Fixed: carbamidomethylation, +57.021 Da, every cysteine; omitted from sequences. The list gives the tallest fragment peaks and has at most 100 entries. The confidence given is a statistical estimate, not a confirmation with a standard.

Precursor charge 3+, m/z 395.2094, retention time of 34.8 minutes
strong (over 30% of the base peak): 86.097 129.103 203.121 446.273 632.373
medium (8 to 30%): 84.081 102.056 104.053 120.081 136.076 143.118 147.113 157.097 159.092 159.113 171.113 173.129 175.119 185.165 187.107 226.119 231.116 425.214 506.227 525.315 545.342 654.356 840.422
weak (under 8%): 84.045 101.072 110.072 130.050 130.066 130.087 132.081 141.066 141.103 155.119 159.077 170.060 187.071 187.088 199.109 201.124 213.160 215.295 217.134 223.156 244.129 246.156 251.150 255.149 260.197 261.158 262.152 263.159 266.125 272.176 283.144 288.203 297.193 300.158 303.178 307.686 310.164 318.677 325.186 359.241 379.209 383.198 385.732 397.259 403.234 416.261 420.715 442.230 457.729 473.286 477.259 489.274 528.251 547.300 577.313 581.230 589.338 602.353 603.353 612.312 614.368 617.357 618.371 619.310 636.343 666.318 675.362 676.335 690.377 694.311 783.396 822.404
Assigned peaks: 147.113 = y1 +K, 260.197 = y2 +I, 397.259 = y3 +H, 525.315 = y5 +GA, 263.159 = y5^2, 654.356 = y6 +E, 783.396 = y7 +E, 840.422 = y8 +G, 420.715 = y8^2, 477.259 = y9^2 +L, 231.116 = b2 +MV, 129.103 = y1-18, 130.087 = y1-17, 636.343 = y6-18, 318.677 = y6-18^2, 383.198 = y7-18^2, 822.404 = y8-18, 203.121 = a2, 266.125 = int(GAH), 300.158 = int(LGE), 379.209 = int(GAHI), 84.045 = immonium E-18, 84.081 = immonium K-17, 86.097 = immonium L/I, 102.056 = immonium E, 104.053 = immonium M, 110.072 = immonium H
Assignment: MVLGEEGAHIK - almost certain, 99%
Calculated monoisotopic mass: 1182.6067 Da
Precursor mass error: -0.3 ppm
Share of listed intensity explained: 43%
Bonds covered: 8 of 10
Organism: Ectocarpus siliculosus
Neutral mass: 1182.606 Da
Order not fixed by the main ion series: M1-V2, G7-A8

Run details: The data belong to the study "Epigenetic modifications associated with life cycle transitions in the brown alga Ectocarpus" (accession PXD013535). Source organism: Ectocarpus siliculosus. Conditions of this sample: strain: Ec32; material: histones from isolated nuclei; extract: acid-extracted histones, SDS-PAGE gel band, protease digest. Proteolysis was carried out with trypsin. Fragmentation was carried out by HCD, with Q Exactive HF-X as the instrument.